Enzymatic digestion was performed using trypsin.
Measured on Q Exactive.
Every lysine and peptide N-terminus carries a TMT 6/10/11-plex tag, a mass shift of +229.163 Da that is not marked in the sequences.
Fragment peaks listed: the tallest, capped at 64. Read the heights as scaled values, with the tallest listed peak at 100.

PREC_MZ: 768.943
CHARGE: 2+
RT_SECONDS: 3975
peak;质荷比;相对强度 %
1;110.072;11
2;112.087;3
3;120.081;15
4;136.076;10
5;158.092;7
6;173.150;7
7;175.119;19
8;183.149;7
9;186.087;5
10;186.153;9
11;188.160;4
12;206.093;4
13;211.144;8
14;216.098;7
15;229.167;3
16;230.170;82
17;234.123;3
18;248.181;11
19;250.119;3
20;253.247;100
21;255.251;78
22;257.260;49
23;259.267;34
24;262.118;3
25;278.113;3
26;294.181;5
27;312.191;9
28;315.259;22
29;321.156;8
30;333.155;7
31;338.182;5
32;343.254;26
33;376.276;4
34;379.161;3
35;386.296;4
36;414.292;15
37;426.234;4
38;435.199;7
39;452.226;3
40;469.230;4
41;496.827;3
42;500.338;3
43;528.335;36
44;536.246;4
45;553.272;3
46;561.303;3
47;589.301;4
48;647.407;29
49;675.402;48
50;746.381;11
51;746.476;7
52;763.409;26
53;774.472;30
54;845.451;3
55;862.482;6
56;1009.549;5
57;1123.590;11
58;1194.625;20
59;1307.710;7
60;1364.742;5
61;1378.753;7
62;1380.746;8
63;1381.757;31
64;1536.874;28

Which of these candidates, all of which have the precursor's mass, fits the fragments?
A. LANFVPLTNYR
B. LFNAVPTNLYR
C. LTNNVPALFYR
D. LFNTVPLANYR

Best fit: A

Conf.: 99%
Marked peaks:
  112.087 R-NH3 immonium
  120.081 F immonium
  136.076 Y immonium
  158.092 y1-NH3
  175.119 y1
  230.170 whole tag
  294.181 int. PLT-H2O
  312.191 int. PLT
  315.259 a1
  321.156 y2-NH3
  333.155 int. ANF
  338.182 y2
  343.254 b1
  379.161 int. TNY
  386.296 a2
  414.292 b2
  426.234 int. PLTN
  435.199 y3-NH3
  452.226 y3
  500.338 a3
  528.335 b3
  536.246 y4-NH3
  553.272 y4
  589.301 y10-NH3++
  647.407 a4
  675.402 b4
  746.381 y6-NH3
  746.476 a5
  763.409 y6
  774.472 b5
  845.451 y7-NH3
  862.482 y7
  1009.549 y8
  1123.590 y9
  1194.625 y10
  1536.874 precursor